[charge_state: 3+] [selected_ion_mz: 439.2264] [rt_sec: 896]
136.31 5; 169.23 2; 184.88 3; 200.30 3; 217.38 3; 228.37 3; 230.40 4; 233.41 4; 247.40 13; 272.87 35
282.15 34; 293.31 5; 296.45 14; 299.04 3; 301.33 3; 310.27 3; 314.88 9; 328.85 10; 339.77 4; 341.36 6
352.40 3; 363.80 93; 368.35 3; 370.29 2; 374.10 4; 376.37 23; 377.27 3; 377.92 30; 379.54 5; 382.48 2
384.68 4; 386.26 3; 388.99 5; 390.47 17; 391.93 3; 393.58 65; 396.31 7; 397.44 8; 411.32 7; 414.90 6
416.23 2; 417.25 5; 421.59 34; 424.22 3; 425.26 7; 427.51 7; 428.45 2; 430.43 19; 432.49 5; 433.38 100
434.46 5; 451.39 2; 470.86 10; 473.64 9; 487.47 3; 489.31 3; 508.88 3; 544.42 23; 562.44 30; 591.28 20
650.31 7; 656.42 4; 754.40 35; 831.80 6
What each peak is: 376.37 is y1+ +K(tmt), 433.38 is y2+ +G, 562.44 is y3+ +E, 591.28 is b3+ +(tmt)-S(ph)PP, 296.45 is b3++, 754.40 is b4+ +Y, 377.92 is b4++, 470.86 is b6++ +EG, 544.42 is y3-H2O+, 396.31 is b2-H3PO4+, 247.40 is b3-H3PO4++, 656.42 is b4-H3PO4+, 328.85 is b4-H3PO4++, 393.58 is b5-H3PO4++, 377.27 is y1+ iso1, 434.46 is y2+ iso1
Candidate sequences:
1) (tmt)-S(ph)PPYEGK(tmt) (99%)
Source protein: Transcription factor Gibbin (AHDC1, Q5TGY3)
Protein positions: 1476-1482
Precursor neutral mass: 1314.657 Da
Stretches of unproven order: S1-P3

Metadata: The sample derives from Homo sapiens. The sample: strain: HEK293T; material: cells; extract: phosphopeptide enrichment (Fe-NTA); fraction: 4. enzyme=trypsin. Spectra were recorded on Orbitrap Fusion Lumos using CID fragmentation. Fragment masses are of low resolution, good to about 0.5 m/z.